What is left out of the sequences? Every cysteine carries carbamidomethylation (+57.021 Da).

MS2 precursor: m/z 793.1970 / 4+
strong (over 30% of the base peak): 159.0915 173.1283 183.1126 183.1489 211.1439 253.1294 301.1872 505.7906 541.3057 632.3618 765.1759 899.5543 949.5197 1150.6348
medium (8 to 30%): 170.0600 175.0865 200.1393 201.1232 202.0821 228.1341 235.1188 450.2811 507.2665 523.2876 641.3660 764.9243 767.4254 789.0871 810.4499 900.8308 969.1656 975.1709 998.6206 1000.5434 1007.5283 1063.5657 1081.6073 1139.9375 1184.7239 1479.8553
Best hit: IPIFSAAGLPHNEIAAQICRQAGLVKLPGK (0.60)
Measured neutral mass: 3168.759 Da
Peak identities: y27+++ = 949.5197 | y3 = 301.1872 | y29++++ iso1 = 765.1759 | a2 = 183.1489 | b2 = 211.1439 | y21++ = 1150.6348 | y21+++ = 767.4254 | y29++++ = 764.9243

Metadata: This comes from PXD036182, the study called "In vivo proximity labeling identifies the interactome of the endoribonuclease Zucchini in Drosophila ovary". The sample is from Drosophila melanogaster. Recorded for this sample: material: ovary; genotype: transgenic Zucchini-TurboID; treatment: bait: Zucchini-TurboID; extract: streptavidin-enriched biotinylated peptides. Protein digestion was performed with trypsin. Instrument: Orbitrap Eclipse, HCD.